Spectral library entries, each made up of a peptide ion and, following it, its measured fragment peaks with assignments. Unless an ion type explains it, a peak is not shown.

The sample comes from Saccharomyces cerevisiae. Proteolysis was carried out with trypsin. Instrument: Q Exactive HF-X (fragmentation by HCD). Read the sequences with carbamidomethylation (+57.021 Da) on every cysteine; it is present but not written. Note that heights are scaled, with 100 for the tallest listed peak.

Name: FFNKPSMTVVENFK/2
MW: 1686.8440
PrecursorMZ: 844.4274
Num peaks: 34
120.081 31 immonium F
129.102 37 y1-18
130.086 6 y1-17
147.113 12 y1
243.145 45 int(NK)
262.119 8 int(FN)
267.149 40 a2
294.183 10 y2
295.144 32 b2
390.215 5 y3-18
391.198 5 y3-17
408.224 12 y3
409.186 16 b3
516.249 5 int(PSMTV)
519.262 4 b4-18
520.252 6 b4-17
537.268 15 y4
576.298 4 b10^2
615.317 5 int(PSMTVV)
636.338 10 y5
640.343 8 y11^2
640.828 6 b11^2
697.357 5 y12^2
770.891 4 y13^2
835.924 8 p-17^2
836.444 10 y7
1052.522 4 b9
1054.517 6 y9
1133.564 5 b10-18
1134.561 9 b10-17
1151.577 100 b10
1279.662 6 y11
1280.655 6 b11
1393.712 5 y12
Conf.: 99%

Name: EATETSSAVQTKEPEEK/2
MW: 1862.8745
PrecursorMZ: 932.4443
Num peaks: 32
147.113 8 y1
201.087 12 b2
213.087 8 int(TE-18)
231.098 21 int(TE)
258.146 17 y2-18
276.155 24 y2
284.123 19 b3-18
302.135 15 b3
356.146 9 int(EPE)
413.166 12 b4-18
502.251 100 y4
514.211 20 b5-18
601.246 14 b6-18
613.284 19 y5-18
631.292 17 y5
717.359 12 y13^2
717.862 13 y13^2 13C
759.378 13 y6
781.873 22 y14^2
832.396 31 y15^2
860.431 17 y7
923.441 55 p-18^2
923.931 52 p-17^2
971.449 13 y8-17
988.489 25 y8
1087.566 41 y9
1158.599 17 y10
1245.620 25 y11
1332.650 35 y12
1344.611 13 b13-18
1362.630 24 b13
1433.699 23 y13
Conf.: 99%

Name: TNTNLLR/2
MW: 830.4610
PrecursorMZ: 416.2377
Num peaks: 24
74.061 100 a1
86.097 9 immonium L/I
87.056 11 immonium N
158.092 4 y1-17
175.119 55 y1
188.103 15 a2
198.087 7 b2-18
199.071 16 b2-17
216.098 58 b2
271.175 6 y2-17
288.203 30 y2
329.182 6 int(TNL)
356.709 15 y6-18^2
357.202 20 y6-17^2
401.287 34 y3
407.231 5 p-18^2
407.727 8 p-17^2
498.303 4 y4-17
515.330 40 y4
598.368 6 y5-18
616.377 96 y5
712.409 5 y6-18
713.395 20 y6-17
730.417 18 y6
Conf.: 99%

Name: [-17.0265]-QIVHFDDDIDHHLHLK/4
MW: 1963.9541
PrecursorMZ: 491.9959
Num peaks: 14
147.112 29 y1
197.129 100 a2
260.197 28 y2
392.736 42 y6^2
397.259 17 y3
441.237 14 y7-18^2
450.247 13 y7^2
461.253 19 b4
506.786 24 y8^2
510.342 15 y4
547.931 40 y13^3
647.399 26 y5
723.346 21 b6
953.407 20 b8
Conf.: 99%

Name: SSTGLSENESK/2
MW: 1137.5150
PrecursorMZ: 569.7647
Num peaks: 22
84.045 17 immonium E-18
84.082 11 immonium K-17
86.097 23 immonium L/I
129.102 29 y1-18
130.086 9 y1-17
141.066 13 int(TG-18)
147.076 30 a2
147.113 31 y1
159.076 12 int(TG)
175.071 25 b2
234.145 31 y2
244.090 10 int(EN)
258.110 26 b3-18
315.129 14 b4-18
331.125 15 int(SEN)
473.727 23 y9-18^2
477.231 16 y4
606.268 18 y5
693.304 100 y6
806.384 33 y7
863.409 65 y8
964.454 22 y9
Conf.: 99%

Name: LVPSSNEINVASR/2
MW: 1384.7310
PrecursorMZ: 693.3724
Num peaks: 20
157.097 11 int(PS-28)
175.118 6 y1
185.092 18 int(PS)
185.164 26 a2
213.159 6 b2
262.152 4 y2
333.187 7 y3
515.209 5 int(PSSNE)
546.296 16 y5
578.286 6 y11-18^2
578.789 6 y11-17^2
587.296 100 y11^2
659.387 17 y6
684.357 5 p-18^2
788.421 9 y7
902.473 7 y8
989.504 26 y9
1058.518 5 y10-18
1076.531 28 y10
1173.584 28 y11
Conf.: 99%